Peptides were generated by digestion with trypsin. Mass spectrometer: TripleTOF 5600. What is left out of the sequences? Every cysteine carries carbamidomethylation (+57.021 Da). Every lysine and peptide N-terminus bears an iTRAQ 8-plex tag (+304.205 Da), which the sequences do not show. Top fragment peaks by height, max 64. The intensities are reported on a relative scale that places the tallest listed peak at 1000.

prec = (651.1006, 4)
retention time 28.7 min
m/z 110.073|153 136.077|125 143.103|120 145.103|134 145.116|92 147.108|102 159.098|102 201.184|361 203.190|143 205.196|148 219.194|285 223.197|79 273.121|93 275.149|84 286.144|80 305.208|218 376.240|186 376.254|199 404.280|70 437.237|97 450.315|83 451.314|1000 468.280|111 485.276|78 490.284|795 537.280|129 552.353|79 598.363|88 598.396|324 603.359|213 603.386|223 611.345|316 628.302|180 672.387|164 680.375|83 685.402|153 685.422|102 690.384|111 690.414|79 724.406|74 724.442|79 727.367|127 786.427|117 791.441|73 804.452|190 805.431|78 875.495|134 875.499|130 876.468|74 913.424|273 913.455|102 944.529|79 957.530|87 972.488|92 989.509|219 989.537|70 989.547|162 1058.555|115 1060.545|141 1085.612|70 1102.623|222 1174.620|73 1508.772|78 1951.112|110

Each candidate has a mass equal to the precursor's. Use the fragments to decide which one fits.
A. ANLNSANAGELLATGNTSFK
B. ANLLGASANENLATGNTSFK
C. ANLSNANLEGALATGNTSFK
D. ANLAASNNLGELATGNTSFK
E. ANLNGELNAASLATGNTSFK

C, namely ANLSNANLEGALATGNTSFK.

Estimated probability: 0.99
Peak identities:
ion	m/z
int(SNA)	273.121
b1	376.254
y1	451.314
b2	490.284
y2	598.396
b3	603.386
b4-H2O	672.387
y3	685.422
b4	690.414
b5-H2O	786.427
b5	804.452
b6	875.495
y6	957.530
b7-NH3	972.488
b7	989.537
b8-NH3	1085.612
b8	1102.623